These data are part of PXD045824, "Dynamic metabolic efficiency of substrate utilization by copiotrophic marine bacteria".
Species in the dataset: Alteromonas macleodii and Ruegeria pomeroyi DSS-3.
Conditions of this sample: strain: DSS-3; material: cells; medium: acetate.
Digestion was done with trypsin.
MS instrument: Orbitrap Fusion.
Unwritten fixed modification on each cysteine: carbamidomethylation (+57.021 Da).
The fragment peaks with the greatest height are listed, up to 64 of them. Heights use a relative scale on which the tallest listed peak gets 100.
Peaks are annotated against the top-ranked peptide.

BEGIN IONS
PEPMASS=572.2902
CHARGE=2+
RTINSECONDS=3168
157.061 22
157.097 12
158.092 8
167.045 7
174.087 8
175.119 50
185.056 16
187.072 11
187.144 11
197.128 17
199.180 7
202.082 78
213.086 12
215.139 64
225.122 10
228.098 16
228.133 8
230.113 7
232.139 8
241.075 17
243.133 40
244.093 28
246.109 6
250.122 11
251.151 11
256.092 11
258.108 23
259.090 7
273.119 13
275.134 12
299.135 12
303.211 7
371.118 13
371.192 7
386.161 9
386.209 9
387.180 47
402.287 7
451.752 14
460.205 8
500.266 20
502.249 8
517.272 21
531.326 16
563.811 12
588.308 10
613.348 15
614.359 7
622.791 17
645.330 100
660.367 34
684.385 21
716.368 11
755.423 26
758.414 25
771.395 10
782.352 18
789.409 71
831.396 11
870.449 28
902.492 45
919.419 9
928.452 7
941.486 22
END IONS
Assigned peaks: 158.09 [y1-NH3]; 175.12 [y1]; 228.13 [int GGL]; 230.11 [a3]; 258.11 [b3]; 273.12 [y2-NH3]; 517.27 [y5]; 588.31 [y6]; 645.33 [y7]; 758.41 [y8]
Plausible peptides:
- AADQIGAGGLDR | 0.99
Formula: C46H78N16O18
Calculated monoisotopic mass: 1142.5680 Da
Share of listed intensity explained: 21%
Cleavages seen: 6 of 11
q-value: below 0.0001
From protein: Permease, putative (SPO2182, Q5LRE8)
Protein positions: 51-62
Species: Ruegeria pomeroyi
Order not shown by the fragments: A1-D3, G8-D11
Probably co-isolated: ELIEEEVKR/2 at m/z 572.81, with 243.13 [b2]; 303.21 [y2]; 531.33 [y4]; 660.37 [y5]; 789.41 [y6]; 902.49 [y7]